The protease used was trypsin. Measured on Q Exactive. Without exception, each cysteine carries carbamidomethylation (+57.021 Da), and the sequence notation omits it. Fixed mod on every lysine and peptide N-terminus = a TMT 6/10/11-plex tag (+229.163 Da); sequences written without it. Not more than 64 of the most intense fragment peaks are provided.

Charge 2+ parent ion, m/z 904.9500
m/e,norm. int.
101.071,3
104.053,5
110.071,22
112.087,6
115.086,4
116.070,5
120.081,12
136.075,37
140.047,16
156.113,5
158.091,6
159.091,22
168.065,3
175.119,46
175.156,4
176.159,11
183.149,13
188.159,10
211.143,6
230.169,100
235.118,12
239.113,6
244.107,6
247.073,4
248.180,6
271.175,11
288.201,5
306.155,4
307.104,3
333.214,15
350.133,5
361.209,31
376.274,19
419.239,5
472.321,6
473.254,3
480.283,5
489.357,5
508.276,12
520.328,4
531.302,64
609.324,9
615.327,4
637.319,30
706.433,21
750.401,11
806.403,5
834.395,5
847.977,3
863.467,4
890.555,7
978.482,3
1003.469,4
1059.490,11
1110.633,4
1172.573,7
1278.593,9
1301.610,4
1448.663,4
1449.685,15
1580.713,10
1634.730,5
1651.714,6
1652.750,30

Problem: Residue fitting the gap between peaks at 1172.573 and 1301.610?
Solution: That is a gap of 129.037, so it matches glutamate (E) (residue mass 129.043).

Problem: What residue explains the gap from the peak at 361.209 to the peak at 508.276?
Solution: Subtraction gives 147.067, which matches the residue mass of phenylalanine (F) (147.068).

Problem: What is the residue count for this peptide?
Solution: Length: 14 residues.

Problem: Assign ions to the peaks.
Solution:
immonium Q: 101.071
immonium M: 104.053
immonium R-NH3: 112.087
immonium F: 120.081
y_1-NH3: 158.091
immonium W: 159.091
y_1: 175.119
cleaved tag: 230.169
int. GW: 244.107
y_2-NH3: 271.175
y_2: 288.201
a_1: 333.214
b_1: 361.209
a_2: 480.283
b_2: 508.276
y_4: 531.302
a_3: 609.324
b_3: 637.319
b_4: 750.401
b_7: 978.482
y_10: 1059.490
y_11: 1172.573
b_10: 1278.593
y_12: 1301.610

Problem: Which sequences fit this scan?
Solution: MFEIGGNQGDGWLR
Confidence in the match: firm

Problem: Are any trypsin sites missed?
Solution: No missed cleavages.

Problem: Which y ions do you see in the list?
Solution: y1, y2, y4, y10, y11 and y12.

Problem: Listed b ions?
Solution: b1, b2, b3, b4, b7 and b10.